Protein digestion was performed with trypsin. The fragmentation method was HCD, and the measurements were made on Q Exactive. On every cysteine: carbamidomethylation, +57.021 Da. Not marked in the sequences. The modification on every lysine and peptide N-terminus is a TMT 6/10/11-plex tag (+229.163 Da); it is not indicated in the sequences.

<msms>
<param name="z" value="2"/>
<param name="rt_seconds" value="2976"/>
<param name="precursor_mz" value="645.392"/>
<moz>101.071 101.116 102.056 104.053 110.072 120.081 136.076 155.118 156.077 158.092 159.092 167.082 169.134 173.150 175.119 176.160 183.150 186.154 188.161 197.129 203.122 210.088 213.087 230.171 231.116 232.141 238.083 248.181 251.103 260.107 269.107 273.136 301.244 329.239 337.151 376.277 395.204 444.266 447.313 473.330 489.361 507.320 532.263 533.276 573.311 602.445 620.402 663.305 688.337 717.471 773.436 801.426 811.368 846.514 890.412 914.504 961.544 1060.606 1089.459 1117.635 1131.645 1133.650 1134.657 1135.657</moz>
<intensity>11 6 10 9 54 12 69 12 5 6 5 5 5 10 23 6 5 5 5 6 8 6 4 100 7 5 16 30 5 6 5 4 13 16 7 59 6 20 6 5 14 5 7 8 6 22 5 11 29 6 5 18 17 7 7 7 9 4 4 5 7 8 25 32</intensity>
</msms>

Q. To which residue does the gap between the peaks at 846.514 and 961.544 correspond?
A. gap=115.030; residue=aspartate (D); residue mass=115.027

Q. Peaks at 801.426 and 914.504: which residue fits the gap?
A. For a gap of 113.078, the match is leucine or isoleucine (L/I), with residue mass 113.084.

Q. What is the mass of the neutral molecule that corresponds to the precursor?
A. Multiplying (m/z − 1.00728) by 2 gives a neutral mass of 1288.769 Da.

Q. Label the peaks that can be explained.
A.
ion	m/z
y1	376.277
y2	489.361
y3	602.445
y4	717.471
y5	846.514
y6	961.544
b1	329.239
b2	444.266
b3	573.311
b4	688.337
b5	801.426
b6	914.504
a1	301.244
immonium E	102.056
whole tag	230.171

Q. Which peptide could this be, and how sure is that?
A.
1. VDEDIIK	near certain